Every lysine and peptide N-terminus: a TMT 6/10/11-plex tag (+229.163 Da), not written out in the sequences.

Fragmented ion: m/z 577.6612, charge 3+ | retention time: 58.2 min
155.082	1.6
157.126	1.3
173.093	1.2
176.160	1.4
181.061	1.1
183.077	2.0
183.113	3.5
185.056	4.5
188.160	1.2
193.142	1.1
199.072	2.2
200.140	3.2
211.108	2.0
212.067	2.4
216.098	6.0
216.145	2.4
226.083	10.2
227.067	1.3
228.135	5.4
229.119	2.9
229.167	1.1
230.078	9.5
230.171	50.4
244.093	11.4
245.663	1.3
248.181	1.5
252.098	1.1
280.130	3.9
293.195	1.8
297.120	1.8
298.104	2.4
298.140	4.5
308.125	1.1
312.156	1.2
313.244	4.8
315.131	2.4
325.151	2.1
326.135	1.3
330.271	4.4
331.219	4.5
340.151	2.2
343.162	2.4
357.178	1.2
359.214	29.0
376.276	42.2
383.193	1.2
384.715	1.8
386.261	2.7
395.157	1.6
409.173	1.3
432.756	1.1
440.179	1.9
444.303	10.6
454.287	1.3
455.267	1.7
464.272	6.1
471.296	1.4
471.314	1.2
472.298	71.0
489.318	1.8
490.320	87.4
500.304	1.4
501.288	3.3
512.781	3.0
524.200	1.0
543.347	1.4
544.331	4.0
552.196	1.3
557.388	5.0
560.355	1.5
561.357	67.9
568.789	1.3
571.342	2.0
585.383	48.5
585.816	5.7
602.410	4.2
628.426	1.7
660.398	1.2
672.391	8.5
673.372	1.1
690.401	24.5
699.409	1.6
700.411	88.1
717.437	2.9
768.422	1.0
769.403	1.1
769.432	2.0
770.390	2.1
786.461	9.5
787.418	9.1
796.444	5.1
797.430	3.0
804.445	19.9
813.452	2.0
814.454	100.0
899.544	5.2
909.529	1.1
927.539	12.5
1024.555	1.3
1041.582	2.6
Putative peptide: EIIDNLNEANK
Confidence: very strong
Could also be: nothing close
PTMs: only the fixed ones
Calculated monoisotopic mass: 1729.9616 Da
Precursor error: +0.1 ppm
Intensity explained: 86%
Precursor neutral mass: 1729.962 Da
Order not shown by the fragments: none
Labelled peaks:
m/z 200.140: internal NL-CO
m/z 216.098: internal NE-CO
m/z 226.083: internal NE-H2O
m/z 228.135: internal NL
m/z 229.119: internal ID
m/z 230.078: internal DN
m/z 230.171: whole tag
m/z 244.093: internal NE
m/z 245.663: y2++
m/z 297.120: internal NEA-H2O
m/z 315.131: internal NEA
m/z 331.219: a1
m/z 343.162: internal IDN
m/z 357.178: internal LNE
m/z 359.214: b1
m/z 376.276: y1
m/z 444.303: a2
m/z 454.287: b2-H2O
m/z 472.298: b2
m/z 490.320: y2
m/z 543.347: y3-H2O
m/z 544.331: y3-NH3
m/z 557.388: a3
m/z 561.357: y3
m/z 585.383: b3
m/z 672.391: y4-H2O
m/z 673.372: y4-NH3
m/z 690.401: y4
m/z 700.411: b4
m/z 786.461: a5
m/z 787.418: y5-NH3
m/z 796.444: b5-H2O
m/z 797.430: b5-NH3
m/z 804.445: y5
m/z 814.454: b5
m/z 899.544: a6
m/z 909.529: b6-H2O
m/z 927.539: b6
m/z 1024.555: b7-NH3
m/z 1041.582: b7

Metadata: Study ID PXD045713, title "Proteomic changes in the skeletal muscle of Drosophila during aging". Organism of origin: Drosophila melanogaster. Conditions of this sample: run type: fraction series; strain: w1118; material: thorax (skeletal muscle), male; mixed conditions: age 1 week and 8 weeks; fraction: 11. Proteins were digested with trypsin. Setup: Orbitrap Fusion, HCD.